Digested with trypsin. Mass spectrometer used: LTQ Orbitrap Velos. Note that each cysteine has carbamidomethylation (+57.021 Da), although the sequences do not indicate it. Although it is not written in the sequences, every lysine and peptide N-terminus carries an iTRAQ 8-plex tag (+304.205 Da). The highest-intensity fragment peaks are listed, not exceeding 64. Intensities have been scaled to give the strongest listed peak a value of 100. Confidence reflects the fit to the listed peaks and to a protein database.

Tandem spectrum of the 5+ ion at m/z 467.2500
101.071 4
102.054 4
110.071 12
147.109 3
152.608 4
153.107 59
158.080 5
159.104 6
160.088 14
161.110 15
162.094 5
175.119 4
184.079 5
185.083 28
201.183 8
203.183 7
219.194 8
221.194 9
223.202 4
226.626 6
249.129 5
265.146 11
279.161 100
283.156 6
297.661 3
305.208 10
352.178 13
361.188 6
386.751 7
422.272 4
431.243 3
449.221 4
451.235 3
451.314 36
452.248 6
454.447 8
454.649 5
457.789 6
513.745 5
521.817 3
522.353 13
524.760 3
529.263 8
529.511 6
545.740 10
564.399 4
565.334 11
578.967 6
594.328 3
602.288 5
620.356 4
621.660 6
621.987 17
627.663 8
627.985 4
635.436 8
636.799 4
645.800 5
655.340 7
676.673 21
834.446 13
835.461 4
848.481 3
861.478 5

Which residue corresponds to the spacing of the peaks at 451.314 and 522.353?
The spacing of 71.039 matches alanine (A), whose residue mass is 71.037.

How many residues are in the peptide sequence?
Number of residues: 15.

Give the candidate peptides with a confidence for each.
#1 M(ox)QEEHDISQAAHLAK	very high, 99%

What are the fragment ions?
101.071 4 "imm Q"
102.054 4 "imm E"
110.071 12 "imm H"
147.109 3 "unknown"
152.608 4 "unknown"
153.107 59 "unknown"
158.080 5 "unknown"
159.104 6 "unknown"
160.088 14 "unknown"
161.110 15 "unknown"
162.094 5 "unknown"
175.119 4 "unknown"
184.079 5 "unknown"
185.083 28 "unknown"
201.183 8 "unknown"
203.183 7 "unknown"
219.194 8 "unknown"
221.194 9 "unknown"
223.202 4 "unknown"
226.626 6 "unknown"
249.129 5 "unknown"
265.146 11 "unknown"
279.161 100 "unknown"
283.156 6 "unknown"
297.661 3 "unknown"
305.208 10 "unknown"
352.178 13 "unknown"
361.188 6 "unknown"
386.751 7 "y4^2+"
422.272 4 "y5^2+"
431.243 3 "unknown"
449.221 4 "unknown"
451.235 3 "unknown"
451.314 36 "y1"
452.248 6 "b1"
454.447 8 "parent-64^5+"
454.649 5 "parent-64^5+ isotope"
457.789 6 "y6^2+"
513.745 5 "unknown"
521.817 3 "y7^2+"
522.353 13 "y2"
524.760 3 "unknown"
529.263 8 "unknown"
529.511 6 "unknown"
545.740 10 "b6^2+"
564.399 4 "unknown"
565.334 11 "y8^2+"
578.967 6 "unknown"
594.328 3 "unknown"
602.288 5 "b7^2+"
620.356 4 "unknown"
621.660 6 "unknown"
621.987 17 "unknown"
627.663 8 "y14^3+"
627.985 4 "unknown"
635.436 8 "y3"
636.799 4 "b8-18^2+"
645.800 5 "b8^2+"
655.340 7 "unknown"
676.673 21 "unknown"
834.446 13 "unknown"
835.461 4 "unknown"
848.481 3 "unknown"
861.478 5 "unknown"

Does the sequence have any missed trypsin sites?
No.

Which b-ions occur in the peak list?
b1, b6, b7 and b8.

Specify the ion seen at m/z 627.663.
The ion y14^3+ gives the peak at m/z 627.663; it corresponds to the last 14 residues (QEEHDISQAAHLAK), charge 3+.

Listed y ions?
y1, y2, y3, y4, y5, y6, y7, y8 and y14.